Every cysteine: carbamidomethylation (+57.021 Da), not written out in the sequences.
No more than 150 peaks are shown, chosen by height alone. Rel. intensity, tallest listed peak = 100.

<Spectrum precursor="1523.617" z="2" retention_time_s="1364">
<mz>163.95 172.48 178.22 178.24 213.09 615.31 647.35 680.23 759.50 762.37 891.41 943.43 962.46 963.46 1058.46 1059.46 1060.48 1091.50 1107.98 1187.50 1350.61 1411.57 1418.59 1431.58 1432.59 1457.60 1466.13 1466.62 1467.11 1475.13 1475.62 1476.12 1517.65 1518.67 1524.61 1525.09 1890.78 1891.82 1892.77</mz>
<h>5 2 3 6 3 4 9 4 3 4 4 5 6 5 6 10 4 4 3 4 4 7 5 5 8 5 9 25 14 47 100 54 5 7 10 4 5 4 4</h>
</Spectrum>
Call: KVEEEQEADEEDVS[Phospho]EEEAEDREGASK
Confidence: high, 90%
Mods: phosphorylation on S14
Monoisotopic mass: 3045.2096 Da
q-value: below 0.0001
Neutral mass: 3045.219 Da
Assignments: 647.35 (y6); 762.37 (y7); 891.41 (y8); 962.46 (y9); 1091.50 (y10); 615.31 (b5); 943.43 (b8); 1058.46 (b9); 1187.50 (b10); 1431.58 (b12); 1418.59 (y13-H3PO4); 1517.65 (y14-H3PO4); 1890.78 (y17-H3PO4); 963.46 (y9 iso1); 1432.59 (b12 iso1); 1518.67 (y14-H3PO4 iso1)

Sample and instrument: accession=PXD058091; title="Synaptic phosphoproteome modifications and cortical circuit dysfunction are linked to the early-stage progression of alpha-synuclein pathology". Sample from Mus musculus. The peptides come from proteins digested with trypsin. Mass spectrometer Orbitrap Fusion Lumos, fragmentation HCD.